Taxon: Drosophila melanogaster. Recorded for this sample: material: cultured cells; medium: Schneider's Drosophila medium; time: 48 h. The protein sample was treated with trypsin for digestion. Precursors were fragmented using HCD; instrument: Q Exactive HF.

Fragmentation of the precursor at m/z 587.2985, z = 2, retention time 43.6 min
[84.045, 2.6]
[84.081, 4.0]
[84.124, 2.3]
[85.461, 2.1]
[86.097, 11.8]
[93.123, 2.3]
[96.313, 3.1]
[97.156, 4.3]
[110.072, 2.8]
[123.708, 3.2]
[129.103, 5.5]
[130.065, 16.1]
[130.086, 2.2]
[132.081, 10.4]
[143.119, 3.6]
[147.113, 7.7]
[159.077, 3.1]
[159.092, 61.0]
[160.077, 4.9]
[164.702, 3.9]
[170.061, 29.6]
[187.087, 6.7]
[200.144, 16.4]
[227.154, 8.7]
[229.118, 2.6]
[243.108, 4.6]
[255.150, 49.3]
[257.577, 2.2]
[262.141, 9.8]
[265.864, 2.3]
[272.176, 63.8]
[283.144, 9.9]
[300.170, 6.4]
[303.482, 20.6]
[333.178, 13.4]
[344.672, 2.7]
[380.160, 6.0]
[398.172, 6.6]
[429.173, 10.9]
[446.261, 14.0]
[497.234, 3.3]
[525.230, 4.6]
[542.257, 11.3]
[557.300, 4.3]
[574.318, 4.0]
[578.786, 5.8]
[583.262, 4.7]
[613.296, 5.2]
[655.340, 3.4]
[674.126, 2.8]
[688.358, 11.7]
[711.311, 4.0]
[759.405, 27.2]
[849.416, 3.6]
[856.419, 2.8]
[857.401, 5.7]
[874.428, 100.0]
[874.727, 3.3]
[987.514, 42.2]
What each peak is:
m/z 147.113: y1 +K
m/z 262.141: y2 +D
m/z 333.178: y3 +A
m/z 446.261: y4 +L
m/z 574.318: y5 +Q
m/z 688.358: y6 +N
m/z 759.405: y7 +A
m/z 874.428: y8 +D
m/z 987.514: y9 +L
m/z 300.170: b2 +WL
m/z 129.103: y1-H2O
m/z 130.086: y1-NH3
m/z 557.300: y5-NH3
m/z 856.419: y8-H2O
m/z 857.401: y8-NH3
m/z 583.262: b5-NH3
m/z 711.311: b6-NH3
m/z 272.176: a2
m/z 578.786: prec-NH3(2+)
m/z 229.118: LD internal
m/z 243.108: NQ internal
m/z 429.173: DANQ internal
m/z 84.045: immonium Q-NH3
m/z 84.081: immonium K-NH3
m/z 86.097: immonium L/I
m/z 159.092: immonium W
Potential peptides:
* WLDANQLADK, 0.99
Formula: C52H80N14O17 | Calculated mass: 1172.5826 Da | Precursor error: -0.1 ppm | Explained intensity: 62% | Source protein: Heat shock 70 kDa protein cognate 4 (Hsc70-4, P11147) | Observed mass: 1172.582 Da